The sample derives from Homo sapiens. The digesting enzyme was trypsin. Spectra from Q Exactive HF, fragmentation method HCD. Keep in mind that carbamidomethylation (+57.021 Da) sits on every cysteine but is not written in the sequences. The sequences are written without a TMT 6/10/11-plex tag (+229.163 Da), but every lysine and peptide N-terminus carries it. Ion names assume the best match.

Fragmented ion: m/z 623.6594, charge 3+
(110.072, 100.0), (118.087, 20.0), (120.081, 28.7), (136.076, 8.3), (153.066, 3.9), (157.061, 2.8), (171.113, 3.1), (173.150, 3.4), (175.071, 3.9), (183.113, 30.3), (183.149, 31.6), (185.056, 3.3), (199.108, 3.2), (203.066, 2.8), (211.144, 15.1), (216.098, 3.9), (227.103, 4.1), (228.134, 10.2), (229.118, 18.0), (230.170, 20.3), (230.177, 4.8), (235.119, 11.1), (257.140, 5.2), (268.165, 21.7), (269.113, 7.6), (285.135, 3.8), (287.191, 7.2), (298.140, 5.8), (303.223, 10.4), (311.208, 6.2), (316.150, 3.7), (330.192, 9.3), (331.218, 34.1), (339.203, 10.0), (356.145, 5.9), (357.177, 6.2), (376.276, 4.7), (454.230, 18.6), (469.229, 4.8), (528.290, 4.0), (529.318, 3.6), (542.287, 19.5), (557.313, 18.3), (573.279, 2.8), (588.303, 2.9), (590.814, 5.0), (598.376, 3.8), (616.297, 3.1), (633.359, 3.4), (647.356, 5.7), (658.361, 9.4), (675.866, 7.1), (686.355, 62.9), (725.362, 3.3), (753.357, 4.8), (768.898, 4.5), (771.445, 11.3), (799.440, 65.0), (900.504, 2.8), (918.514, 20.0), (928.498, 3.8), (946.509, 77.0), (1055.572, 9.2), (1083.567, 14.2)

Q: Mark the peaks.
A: 118.087 -> y1+ | 331.218 -> b1+ | 557.313 -> b3+ | 686.355 -> b4+ | 799.440 -> b5+ | 946.509 -> b6+ | 1083.567 -> b7+ | 542.287 -> b7++ | 590.814 -> b8++ | 647.356 -> b9++ | 675.866 -> b10++ | 768.898 -> b12++ | 228.134 -> y2-H2O+ | 229.118 -> y2-NH3+ | 316.150 -> y3-NH3+ | 928.498 -> b6-H2O+ | 303.223 -> a1+ | 529.318 -> a3+ | 658.361 -> a4+ | 771.445 -> a5+ | 918.514 -> a6+ | 1055.572 -> a7+ | 171.113 -> int LG | 175.071 -> int DS-CO | 183.149 -> int PL-CO | 185.056 -> int DS-H2O | 199.108 -> int PE-CO | 203.066 -> int DS | 211.144 -> int PL | 216.098 -> int SQ | 227.103 -> int PE | 235.119 -> int HP | 257.140 -> int FH-CO | 268.165 -> int PLG | 285.135 -> int FH | 339.203 -> int PLGA | 356.145 -> int PEE | 357.177 -> int LGAD | 454.230 -> int PLGAD | 469.229 -> int PEEL | 616.297 -> int PEELF | 753.357 -> int PEELFH | 110.072 -> immonium H | 120.081 -> immonium F | 230.170 -> intact tag

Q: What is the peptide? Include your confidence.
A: TPEELFHPLGADSQV
Confidence: 0.99